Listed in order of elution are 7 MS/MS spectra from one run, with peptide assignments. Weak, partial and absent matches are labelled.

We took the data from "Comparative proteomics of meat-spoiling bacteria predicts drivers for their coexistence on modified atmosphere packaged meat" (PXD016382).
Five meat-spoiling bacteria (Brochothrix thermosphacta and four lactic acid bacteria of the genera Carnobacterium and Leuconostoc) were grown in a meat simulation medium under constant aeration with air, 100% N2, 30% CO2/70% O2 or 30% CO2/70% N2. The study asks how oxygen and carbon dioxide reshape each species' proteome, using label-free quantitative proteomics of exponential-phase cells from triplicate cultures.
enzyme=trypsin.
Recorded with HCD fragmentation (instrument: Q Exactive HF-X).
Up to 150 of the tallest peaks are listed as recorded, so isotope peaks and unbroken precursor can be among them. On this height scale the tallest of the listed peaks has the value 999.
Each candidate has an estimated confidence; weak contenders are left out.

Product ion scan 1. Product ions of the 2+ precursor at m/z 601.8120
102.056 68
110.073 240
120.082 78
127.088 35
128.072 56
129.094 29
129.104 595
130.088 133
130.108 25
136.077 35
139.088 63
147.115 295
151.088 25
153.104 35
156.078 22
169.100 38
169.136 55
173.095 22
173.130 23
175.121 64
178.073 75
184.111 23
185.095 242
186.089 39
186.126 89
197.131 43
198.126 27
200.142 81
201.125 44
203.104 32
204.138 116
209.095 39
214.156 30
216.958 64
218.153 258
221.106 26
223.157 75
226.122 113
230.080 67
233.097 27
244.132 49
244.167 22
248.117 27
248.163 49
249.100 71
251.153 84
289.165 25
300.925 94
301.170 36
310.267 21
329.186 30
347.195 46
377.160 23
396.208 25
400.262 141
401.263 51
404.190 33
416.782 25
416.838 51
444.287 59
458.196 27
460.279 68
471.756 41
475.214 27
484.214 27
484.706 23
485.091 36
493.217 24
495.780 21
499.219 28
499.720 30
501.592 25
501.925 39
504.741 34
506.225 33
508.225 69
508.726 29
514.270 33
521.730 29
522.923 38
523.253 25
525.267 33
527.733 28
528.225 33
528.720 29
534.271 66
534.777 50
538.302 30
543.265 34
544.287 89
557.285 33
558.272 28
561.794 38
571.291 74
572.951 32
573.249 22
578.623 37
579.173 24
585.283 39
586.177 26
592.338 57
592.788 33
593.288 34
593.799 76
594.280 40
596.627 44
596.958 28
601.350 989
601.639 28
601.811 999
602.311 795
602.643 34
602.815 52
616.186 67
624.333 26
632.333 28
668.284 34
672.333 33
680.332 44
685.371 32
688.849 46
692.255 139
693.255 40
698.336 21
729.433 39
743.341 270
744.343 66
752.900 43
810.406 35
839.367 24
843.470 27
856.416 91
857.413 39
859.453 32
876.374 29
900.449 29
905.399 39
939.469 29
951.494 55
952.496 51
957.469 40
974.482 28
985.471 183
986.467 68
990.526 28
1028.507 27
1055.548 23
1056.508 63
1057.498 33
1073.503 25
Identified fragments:
- 102.056: E immonium
- 129.104: y1-H2O
- 130.088: y1-NH3
- 130.108: y1-H2O isotope
- 147.115: y1
- 200.142: y2-H2O
- 201.125: y2-NH3
- 218.153: y2
- 329.186: y3-H2O
- 347.195: y3
- 460.279: y4
- 571.291: b4
- 601.811: precursor++
- 602.311: precursor++ isotope
- 602.815: precursor++ 2nd isotope
- 632.333: y6
- 743.341: b6
- 744.343: b6 isotope
- 957.469: a8
- 985.471: b8
- 986.467: b8 isotope
- 1028.507: a9
- 1056.508: b9
Candidate: [Carbamidomethyl]-RIEDGDIEAK - uncertain, 55% or RIE[Carbamidomethyl]DGDIEAK - outside chance, 10% or RIED[Carbamidomethyl]GDIEAK - outside chance, 5%

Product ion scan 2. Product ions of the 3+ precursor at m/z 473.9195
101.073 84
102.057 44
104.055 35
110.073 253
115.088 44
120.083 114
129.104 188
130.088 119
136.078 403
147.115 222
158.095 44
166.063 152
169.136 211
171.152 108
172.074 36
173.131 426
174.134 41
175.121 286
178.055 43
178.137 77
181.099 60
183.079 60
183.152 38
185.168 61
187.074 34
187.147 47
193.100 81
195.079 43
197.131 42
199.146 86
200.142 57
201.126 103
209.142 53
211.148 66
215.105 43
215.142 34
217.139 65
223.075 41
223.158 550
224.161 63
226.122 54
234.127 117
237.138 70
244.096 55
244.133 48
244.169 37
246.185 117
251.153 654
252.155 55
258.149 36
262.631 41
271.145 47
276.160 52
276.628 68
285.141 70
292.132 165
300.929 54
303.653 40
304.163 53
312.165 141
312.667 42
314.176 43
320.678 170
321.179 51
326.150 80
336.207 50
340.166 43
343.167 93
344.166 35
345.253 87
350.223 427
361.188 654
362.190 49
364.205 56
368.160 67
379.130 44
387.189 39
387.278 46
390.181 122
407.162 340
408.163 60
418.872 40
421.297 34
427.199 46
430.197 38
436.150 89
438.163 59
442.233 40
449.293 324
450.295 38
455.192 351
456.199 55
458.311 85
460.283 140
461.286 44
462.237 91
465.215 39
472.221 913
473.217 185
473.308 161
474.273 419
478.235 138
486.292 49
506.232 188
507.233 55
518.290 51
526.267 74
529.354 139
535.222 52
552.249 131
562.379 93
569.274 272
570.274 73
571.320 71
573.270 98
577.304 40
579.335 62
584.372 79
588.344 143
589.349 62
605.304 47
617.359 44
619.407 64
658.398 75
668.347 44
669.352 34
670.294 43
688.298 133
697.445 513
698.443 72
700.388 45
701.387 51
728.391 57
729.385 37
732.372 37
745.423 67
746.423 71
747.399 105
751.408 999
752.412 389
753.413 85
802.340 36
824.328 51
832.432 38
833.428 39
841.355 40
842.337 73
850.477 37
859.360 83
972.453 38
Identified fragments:
- 101.073: Q immonium
- 129.104: y1-H2O
- 130.088: y1-NH3
- 136.078: Y immonium
- 147.115: y1
- 173.131: y3++
- 226.122: b2-H2O
- 244.133: b2
- 246.185: y2
- 276.628: b5-NH3++
- 285.141: b5++
- 314.176: int. DVV
- 326.150: int. NNP
- 340.166: b3-H2O
- 343.167: int. QDV
- 345.253: y3
- 407.162: int. YQD
- 408.163: int. YQD isotope
- 442.233: int. QDVV
- 455.192: b4-NH3
- 456.199: b4-NH3 isotope
- 460.283: y4
- 461.286: y4 isotope
- 472.221: b4
- 506.232: int. VYQD
- 507.233: int. VYQD isotope
- 552.249: b5-NH3
- 569.274: b5
- 570.274: b5 isotope
- 571.320: y5-NH3
- 588.344: y5
- 589.349: y5 isotope
- 668.347: b6
- 669.352: b6 isotope
- 751.408: y6
- 752.412: y6 isotope
- 753.413: y6 2nd isotope
- 850.477: y7
Candidate: DKNNPVYQDVVK as its M+1 isotope - secure, 99%
Formula: C62H99N17O21 | From protein: Lipoprotein (C122C_1402, A0A9Q3SVV7) | Location: 242-253

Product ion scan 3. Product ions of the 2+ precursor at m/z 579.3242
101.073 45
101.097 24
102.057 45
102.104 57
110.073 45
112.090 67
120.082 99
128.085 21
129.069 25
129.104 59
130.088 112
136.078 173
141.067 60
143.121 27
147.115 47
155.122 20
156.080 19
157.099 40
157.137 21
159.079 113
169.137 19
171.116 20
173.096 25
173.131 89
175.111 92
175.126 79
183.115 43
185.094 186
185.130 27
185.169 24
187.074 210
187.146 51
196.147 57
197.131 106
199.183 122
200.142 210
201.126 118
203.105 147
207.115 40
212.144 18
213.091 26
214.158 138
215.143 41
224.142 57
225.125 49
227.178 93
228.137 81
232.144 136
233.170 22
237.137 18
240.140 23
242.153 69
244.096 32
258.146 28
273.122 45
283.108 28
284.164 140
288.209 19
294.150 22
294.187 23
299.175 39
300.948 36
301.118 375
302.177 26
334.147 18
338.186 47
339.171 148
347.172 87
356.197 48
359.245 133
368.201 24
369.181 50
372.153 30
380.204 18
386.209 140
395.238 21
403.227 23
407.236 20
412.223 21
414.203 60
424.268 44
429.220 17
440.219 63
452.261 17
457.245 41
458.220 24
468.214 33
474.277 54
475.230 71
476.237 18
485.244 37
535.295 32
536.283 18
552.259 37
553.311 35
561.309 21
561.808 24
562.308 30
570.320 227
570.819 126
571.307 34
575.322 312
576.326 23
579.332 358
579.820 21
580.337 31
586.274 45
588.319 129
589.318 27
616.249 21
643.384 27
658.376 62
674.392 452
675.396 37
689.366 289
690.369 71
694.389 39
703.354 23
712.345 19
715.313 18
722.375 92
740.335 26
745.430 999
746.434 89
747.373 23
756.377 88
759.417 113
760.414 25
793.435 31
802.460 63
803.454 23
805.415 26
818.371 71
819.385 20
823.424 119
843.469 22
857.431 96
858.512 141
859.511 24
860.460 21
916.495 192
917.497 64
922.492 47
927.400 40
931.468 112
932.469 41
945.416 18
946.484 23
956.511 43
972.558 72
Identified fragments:
- 101.073: a1
- 112.090: R-NH3 immonium
- 214.158: a2
- 224.142: b2-H2O
- 225.125: b2-NH3
- 232.144: y2
- 242.153: b2
- 338.186: b3-H2O
- 339.171: b3-NH3
- 347.172: y3
- 356.197: b3
- 452.261: b4-NH3
- 475.230: y4
- 476.237: y4 isotope
- 553.311: b5-NH3
- 570.320: precursor-H2O++
- 570.819: precursor-H2O++ isotope
- 588.319: y5
- 589.318: y5 isotope
- 689.366: y6
- 690.369: y6 isotope
- 802.460: y7
- 916.495: y8
- 917.497: y8 isotope
Candidate: QLNITLQN[Deamidated]GR - secure, 99%
Formula: C48H84N16O17

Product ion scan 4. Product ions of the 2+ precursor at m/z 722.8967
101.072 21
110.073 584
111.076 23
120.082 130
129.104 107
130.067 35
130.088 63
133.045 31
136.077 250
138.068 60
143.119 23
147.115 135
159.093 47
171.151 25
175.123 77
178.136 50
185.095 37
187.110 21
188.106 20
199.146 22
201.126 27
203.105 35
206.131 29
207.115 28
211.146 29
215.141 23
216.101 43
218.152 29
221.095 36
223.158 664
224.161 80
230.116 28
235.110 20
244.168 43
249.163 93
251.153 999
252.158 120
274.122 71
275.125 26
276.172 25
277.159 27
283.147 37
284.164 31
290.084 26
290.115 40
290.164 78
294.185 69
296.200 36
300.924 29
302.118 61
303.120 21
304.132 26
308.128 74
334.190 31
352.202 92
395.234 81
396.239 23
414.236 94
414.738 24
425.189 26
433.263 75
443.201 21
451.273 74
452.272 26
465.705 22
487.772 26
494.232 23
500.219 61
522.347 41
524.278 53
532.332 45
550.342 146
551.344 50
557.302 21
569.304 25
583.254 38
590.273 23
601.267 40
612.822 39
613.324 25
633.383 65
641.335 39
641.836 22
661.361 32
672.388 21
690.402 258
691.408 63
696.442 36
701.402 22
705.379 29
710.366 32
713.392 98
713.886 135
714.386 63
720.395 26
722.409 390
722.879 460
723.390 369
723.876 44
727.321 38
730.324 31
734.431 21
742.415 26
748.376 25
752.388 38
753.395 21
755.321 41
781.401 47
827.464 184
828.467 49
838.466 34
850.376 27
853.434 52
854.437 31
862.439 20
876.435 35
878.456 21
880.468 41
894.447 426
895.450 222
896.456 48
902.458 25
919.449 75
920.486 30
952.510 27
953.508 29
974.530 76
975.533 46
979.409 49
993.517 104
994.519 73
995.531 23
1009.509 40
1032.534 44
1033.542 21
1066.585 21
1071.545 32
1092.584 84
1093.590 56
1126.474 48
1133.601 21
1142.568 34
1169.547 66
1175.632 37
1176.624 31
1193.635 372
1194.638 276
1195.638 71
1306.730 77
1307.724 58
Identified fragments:
- 110.073: H immonium
- 111.076: H immonium isotope
- 120.082: F immonium
- 129.104: y1-H2O
- 130.088: y1-NH3
- 147.115: y1
- 159.093: W immonium
- 171.151: int. VV-CO
- 185.095: int. PS
- 199.146: int. VV
- 201.126: int. TV
- 215.141: int. LT
- 223.158: a2
- 224.161: a2 isotope
- 251.153: b2
- 252.158: b2 isotope
- 274.122: int. SW
- 275.125: int. SW isotope
- 276.172: y2-H2O
- 277.159: y2-NH3
- 284.164: int. VPS
- 294.185: y2
- 296.200: int. VVP
- 334.190: b3-H2O
- 352.202: b3
- 395.234: y3
- 396.239: y3 isotope
- 433.263: b4-H2O
- 451.273: b4
- 452.272: b4 isotope
- 500.219: int. PSWE
- 522.347: a5
- 524.278: y4
- 532.332: b5-H2O
- 550.342: b5
- 551.344: b5 isotope
- 601.267: int. PSWET
- 710.366: y5
- 713.392: precursor-H2O++
- 713.886: precursor-NH3++
- 714.386: precursor-NH3++ isotope
- 734.431: b7
- 876.435: y7-H2O
- 894.447: y7
- 895.450: y7 isotope
- 896.456: y7 2nd isotope
- 993.517: y8
- 994.519: y8 isotope
- 1092.584: y9
- 1093.590: y9 isotope
- 1175.632: y10-H2O
- 1193.635: y10
- 1194.638: y10 isotope
- 1195.638: y10 2nd isotope
- 1306.730: y11
- 1307.724: y11 isotope
Candidate: HLTVVPSWETFK as its M+1 isotope - secure, 99%
Formula: C69H102N16O18

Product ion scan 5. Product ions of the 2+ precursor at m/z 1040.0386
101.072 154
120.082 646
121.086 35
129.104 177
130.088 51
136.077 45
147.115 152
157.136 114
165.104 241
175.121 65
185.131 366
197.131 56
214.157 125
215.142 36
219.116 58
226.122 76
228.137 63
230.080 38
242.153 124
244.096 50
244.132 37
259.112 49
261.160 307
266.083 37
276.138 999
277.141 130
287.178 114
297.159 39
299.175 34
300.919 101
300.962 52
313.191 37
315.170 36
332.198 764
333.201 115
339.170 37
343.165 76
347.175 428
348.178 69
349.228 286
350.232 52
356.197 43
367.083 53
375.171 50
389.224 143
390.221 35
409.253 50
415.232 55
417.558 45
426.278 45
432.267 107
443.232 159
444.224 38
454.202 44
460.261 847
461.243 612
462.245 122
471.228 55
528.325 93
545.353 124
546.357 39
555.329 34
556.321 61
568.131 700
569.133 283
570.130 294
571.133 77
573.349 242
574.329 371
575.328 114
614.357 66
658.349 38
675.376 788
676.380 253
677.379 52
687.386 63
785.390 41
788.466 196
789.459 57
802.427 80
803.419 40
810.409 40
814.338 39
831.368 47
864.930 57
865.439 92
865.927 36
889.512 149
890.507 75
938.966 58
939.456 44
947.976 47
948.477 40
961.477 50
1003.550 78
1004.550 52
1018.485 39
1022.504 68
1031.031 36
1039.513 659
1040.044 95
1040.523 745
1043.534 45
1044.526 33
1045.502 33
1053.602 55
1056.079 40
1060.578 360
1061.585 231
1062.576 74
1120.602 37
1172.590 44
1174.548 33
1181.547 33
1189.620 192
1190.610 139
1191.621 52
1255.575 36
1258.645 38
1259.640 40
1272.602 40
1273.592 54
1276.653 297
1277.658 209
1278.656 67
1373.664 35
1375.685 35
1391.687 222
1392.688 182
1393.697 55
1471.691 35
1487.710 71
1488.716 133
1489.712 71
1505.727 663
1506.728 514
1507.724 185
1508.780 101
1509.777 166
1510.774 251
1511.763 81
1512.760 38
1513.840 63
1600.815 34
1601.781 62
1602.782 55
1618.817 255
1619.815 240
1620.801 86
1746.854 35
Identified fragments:
- 101.072: Q immonium
- 120.082: F immonium
- 121.086: F immonium isotope
- 129.104: y1-H2O
- 130.088: y1-NH3
- 147.115: y1
- 157.136: a2
- 185.131: b2
- 197.131: int. TI-H2O
- 214.157: int. QI-CO
- 215.142: int. TI
- 219.116: int. AF
- 228.137: int. IN
- 230.080: int. ND
- 242.153: int. QI
- 244.132: y2-NH3
- 261.160: y2
- 276.138: int. FQ
- 277.141: int. FQ isotope
- 315.170: y3-NH3
- 332.198: b3
- 333.201: b3 isotope
- 343.165: int. IND
- 347.175: int. AFQ
- 348.178: int. AFQ isotope
- 356.197: int. QIN
- 389.224: int. FQI
- 432.267: a4
- 443.232: b4-NH3
- 460.261: b4
- 461.243: y4
- 462.245: y4 isotope
- 471.228: int. QIND
- 545.353: a5
- 546.357: a5 isotope
- 555.329: b5-H2O
- 556.321: b5-NH3
- 573.349: b5
- 574.329: y5
- 575.328: y5 isotope
- 658.349: y6-NH3
- 675.376: y6
- 676.380: y6 isotope
- 677.379: y6 2nd isotope
- 687.386: b6
- 785.390: b7-NH3
- 788.466: y7
- 802.427: b7
- 864.930: y16-H2O++
- 865.439: y16-NH3++
- 889.512: y8
- 890.507: y8 isotope
- 938.966: y17-NH3++
- 1003.550: y9
- 1004.550: y9 isotope
- 1018.485: b9
- 1031.031: precursor-NH3++
- 1060.578: y10
- 1061.585: y10 isotope
- 1172.590: y11-NH3
- 1189.620: y11
- 1258.645: y12-H2O
- 1259.640: y12-NH3
- 1272.602: b12-H2O
- 1273.592: b12-NH3
- 1276.653: y12
- 1277.658: y12 isotope
- 1278.656: y12 2nd isotope
- 1373.664: y13-H2O
- 1391.687: y13
- 1392.688: y13 isotope
- 1393.697: y13 2nd isotope
- 1487.710: b14-NH3
- 1488.716: y14-NH3
- 1489.712: y14-NH3 isotope
- 1505.727: y14
- 1506.728: y14 isotope
- 1507.724: y14 2nd isotope
- 1600.815: b15-NH3
- 1601.781: y15-NH3
- 1602.782: y15-NH3 isotope
- 1618.817: y15
- 1619.815: y15 isotope
- 1746.854: b16
Candidate: IAFQINDSEGNTITLEANK as its M+1 isotope - secure, 99%
Formula: C89H144N24O33

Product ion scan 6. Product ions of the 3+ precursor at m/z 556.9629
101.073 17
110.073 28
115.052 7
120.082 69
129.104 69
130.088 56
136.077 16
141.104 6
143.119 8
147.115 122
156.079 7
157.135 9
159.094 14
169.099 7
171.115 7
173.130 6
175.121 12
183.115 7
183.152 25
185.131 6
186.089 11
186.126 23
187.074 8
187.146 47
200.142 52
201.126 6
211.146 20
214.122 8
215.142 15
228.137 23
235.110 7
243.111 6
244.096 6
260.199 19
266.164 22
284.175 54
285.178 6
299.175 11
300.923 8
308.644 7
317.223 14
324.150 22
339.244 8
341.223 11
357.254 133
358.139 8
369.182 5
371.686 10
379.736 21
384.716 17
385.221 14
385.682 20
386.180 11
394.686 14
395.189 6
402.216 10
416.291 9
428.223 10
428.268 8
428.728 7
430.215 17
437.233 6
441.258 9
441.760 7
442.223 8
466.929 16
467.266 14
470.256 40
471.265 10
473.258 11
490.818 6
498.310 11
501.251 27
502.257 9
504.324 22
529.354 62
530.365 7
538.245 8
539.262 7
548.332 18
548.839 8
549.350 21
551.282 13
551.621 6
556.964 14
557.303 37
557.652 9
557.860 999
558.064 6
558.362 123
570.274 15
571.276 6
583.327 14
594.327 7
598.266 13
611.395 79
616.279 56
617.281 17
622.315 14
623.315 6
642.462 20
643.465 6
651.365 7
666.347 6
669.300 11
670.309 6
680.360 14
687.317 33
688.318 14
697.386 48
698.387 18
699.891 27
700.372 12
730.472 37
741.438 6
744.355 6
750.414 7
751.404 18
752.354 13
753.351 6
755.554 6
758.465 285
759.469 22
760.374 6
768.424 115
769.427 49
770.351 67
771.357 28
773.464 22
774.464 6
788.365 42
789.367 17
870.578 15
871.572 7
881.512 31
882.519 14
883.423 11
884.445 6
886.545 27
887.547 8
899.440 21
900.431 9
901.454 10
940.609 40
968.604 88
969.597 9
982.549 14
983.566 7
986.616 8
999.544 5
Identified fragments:
- 110.073: H immonium
- 120.082: F immonium
- 129.104: y1-H2O
- 130.088: y1-NH3
- 147.115: y1
- 159.094: W immonium
- 266.164: y2-H2O
- 284.175: y2
- 285.178: y2 isotope
- 299.175: int. IAN
- 308.644: b6++
- 384.716: y6++
- 385.221: y6++ isotope
- 385.682: b8-H2O++
- 386.180: b8-H2O++ isotope
- 394.686: b8++
- 395.189: b8++ isotope
- 402.216: a4
- 430.215: b4
- 437.233: int. IWH
- 441.258: y7++
- 441.760: y7++ isotope
- 442.223: b9-H2O++
- 470.256: y3
- 473.258: a5
- 501.251: b5
- 502.257: b5 isotope
- 551.282: precursor-NH3+++
- 551.621: precursor-NH3+++ isotope
- 556.964: precursor+++
- 598.266: b6-H2O
- 616.279: b6
- 617.281: b6 isotope
- 680.360: y5-NH3
- 687.317: b7
- 688.318: b7 isotope
- 697.386: y5
- 698.387: y5 isotope
- 751.404: y6-NH3
- 760.374: a8
- 768.424: y6
- 769.427: y6 isotope
- 770.351: b8-H2O
- 771.357: b8-H2O isotope
- 788.365: b8
- 789.367: b8 isotope
- 881.512: y7
- 882.519: y7 isotope
- 901.454: b9
- 982.549: y8
Candidate: KN[Ammonia-loss]GFADATIANIWHK - favoured, 70%

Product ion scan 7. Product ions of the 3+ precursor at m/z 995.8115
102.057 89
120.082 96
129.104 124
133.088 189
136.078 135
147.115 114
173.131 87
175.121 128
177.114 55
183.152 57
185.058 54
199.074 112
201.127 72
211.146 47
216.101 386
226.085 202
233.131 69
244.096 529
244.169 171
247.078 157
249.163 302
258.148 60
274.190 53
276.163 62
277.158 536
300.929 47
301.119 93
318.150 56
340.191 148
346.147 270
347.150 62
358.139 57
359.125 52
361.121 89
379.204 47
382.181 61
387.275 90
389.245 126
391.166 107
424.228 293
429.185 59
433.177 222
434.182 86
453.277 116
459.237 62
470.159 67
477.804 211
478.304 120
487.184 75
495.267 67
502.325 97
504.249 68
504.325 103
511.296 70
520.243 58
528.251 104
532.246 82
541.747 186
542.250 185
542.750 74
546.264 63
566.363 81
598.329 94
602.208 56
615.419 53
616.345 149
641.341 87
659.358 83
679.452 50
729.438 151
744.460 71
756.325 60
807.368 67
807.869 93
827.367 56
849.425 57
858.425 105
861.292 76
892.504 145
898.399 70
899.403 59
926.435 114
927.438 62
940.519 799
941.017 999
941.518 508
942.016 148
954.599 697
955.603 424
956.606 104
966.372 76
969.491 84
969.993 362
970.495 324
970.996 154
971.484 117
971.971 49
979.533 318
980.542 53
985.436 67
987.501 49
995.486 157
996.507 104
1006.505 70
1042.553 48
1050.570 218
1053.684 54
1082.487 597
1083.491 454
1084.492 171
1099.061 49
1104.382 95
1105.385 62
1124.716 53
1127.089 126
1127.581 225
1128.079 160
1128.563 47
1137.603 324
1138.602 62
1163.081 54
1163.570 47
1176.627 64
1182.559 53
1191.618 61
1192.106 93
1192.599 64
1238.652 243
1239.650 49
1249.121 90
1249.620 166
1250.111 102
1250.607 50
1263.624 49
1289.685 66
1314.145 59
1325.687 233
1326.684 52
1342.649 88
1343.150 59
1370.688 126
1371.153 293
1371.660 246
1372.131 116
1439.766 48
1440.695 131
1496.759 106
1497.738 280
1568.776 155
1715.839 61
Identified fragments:
- 102.057: E immonium
- 129.104: y1-H2O
- 147.115: y1
- 216.101: a2
- 226.085: b2-H2O
- 244.096: b2
- 258.148: y2-H2O
- 276.163: y2
- 301.119: b3
- 340.191: int. PIE
- 358.139: b4
- 359.125: int. GGED
- 389.245: y3
- 453.277: int. PIEI
- 470.159: b5-NH3
- 477.804: y8++
- 478.304: y8++ isotope
- 487.184: b5
- 502.325: y4
- 566.363: int. PIEII
- 602.208: b6
- 615.419: y5
- 679.452: int. PIEIIL
- 744.460: y6
- 756.325: int. PRDEEE
- 940.519: y16++
- 941.017: y16++ isotope
- 941.518: y16++ 2nd isotope
- 942.016: y16++ 3rd isotope
- 954.599: y8
- 955.603: y8 isotope
- 956.606: y8 2nd isotope
- 1104.382: b11
- 1105.385: b11 isotope
- 1124.716: y10
- 1127.089: y20++
- 1127.581: y20++ isotope
- 1128.079: y20++ 2nd isotope
- 1191.618: y21++
- 1249.121: y22++
- 1249.620: y22++ isotope
- 1250.111: y22++ 2nd isotope
- 1250.607: y22++ 3rd isotope
Candidate: NEGGEDEGNSDPRDEEEAVPIEIILEK as its M+2 isotope - favoured, 70% or NEGGEDEGN[Deamidated]SDPRDEEEAVPIEIILEK as its M+1 isotope - outside chance, 20%
From protein: Replicative DNA helicase (dnaB, A0A9Q3SW15) | Location: 421-447